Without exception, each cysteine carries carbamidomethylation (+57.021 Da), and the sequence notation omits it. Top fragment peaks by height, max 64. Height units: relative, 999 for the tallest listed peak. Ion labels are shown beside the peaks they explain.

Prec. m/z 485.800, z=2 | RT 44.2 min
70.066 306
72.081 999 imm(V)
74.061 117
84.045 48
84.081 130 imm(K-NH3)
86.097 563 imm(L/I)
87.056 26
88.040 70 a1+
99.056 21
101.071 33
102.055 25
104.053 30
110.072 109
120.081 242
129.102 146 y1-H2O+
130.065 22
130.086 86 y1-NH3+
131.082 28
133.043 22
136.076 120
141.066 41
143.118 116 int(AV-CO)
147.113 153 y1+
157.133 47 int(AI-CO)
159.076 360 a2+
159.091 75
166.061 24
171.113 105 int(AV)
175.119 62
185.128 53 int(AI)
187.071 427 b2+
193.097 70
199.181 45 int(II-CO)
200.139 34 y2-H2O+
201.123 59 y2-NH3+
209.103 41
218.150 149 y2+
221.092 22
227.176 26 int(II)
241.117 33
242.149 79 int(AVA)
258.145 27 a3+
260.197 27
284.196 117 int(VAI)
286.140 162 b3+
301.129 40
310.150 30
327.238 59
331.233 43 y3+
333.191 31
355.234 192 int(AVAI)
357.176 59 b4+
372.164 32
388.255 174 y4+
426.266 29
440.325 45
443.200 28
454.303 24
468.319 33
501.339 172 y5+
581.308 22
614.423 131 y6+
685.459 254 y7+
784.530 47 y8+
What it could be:
#1 DAVAIIGIAK 0.99
Monoisotopic mass: 969.5859 Da; Intensity explained: 72%; From protein: Serine protease 54 (PRSS54, A0AC11E1F6); Location: 79-88; Observed mass: 969.585 Da; Order taken from the database: D1-A2

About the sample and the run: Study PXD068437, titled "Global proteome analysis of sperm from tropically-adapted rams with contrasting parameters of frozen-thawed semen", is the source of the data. Sample species: Ovis aries. Recorded for this sample: strain: hair sheep. The peptides result from digestion with trypsin. Acquisition instrument: Q Exactive Plus.